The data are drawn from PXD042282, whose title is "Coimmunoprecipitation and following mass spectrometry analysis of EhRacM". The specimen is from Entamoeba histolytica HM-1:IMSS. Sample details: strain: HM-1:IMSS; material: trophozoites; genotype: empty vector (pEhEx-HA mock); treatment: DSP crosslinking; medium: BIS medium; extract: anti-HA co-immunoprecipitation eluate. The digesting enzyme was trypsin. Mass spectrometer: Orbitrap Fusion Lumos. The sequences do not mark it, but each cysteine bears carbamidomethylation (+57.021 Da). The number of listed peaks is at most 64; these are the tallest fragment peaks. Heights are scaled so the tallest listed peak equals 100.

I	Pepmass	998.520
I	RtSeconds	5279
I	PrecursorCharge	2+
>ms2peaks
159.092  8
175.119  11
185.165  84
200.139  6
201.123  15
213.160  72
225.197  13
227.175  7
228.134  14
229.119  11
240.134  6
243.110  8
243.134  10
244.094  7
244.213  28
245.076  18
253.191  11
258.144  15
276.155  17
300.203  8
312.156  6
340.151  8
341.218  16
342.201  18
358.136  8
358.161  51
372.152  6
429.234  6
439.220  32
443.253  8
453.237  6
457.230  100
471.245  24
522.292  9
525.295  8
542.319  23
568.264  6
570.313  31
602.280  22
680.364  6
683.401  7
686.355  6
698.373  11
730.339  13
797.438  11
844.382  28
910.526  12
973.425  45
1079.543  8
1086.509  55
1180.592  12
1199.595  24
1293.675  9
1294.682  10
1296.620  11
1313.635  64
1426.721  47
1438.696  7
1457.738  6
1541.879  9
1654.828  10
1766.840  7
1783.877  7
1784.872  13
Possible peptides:
1) VIEDIINLLENQYYEK (99%)
Modified residues: none
Formula: C91H142N20O30
Monoisotopic mass: 1995.0201 Da
Explained intensity: 82%
Source protein: RhoGAP domain containing protein (EHI_153150, C4LSA7)
Protein's organism: Entamoeba histolytica
Neutral mass: 1995.025 Da
Interpreted peaks:
276.155,y2
439.220,y3
602.280,y4
730.339,y5
844.382,y6
973.425,y7
1086.509,y8
1199.595,y9
1313.635,y10
1426.721,y11
1654.828,y13
1783.877,y14
213.160,b2
342.201,b3
457.230,b4
570.313,b5
683.401,b6
797.438,b7
910.526,b8
258.144,y2-H2O
1296.620,y10-NH3
1766.840,y14-NH3
185.165,a2
429.234,a4
542.319,a5
200.139,IN-CO internal
201.123,DI-CO internal
227.175,II internal
228.134,IN internal
229.119,DI internal
243.110,NQ internal
243.134,IE internal
244.094,EN internal
245.076,ED internal
340.151,IED-H2O internal
341.218,IIN internal
358.161,IED internal
372.152,ENQ internal
471.245,IEDI internal
1784.872,y14 isotope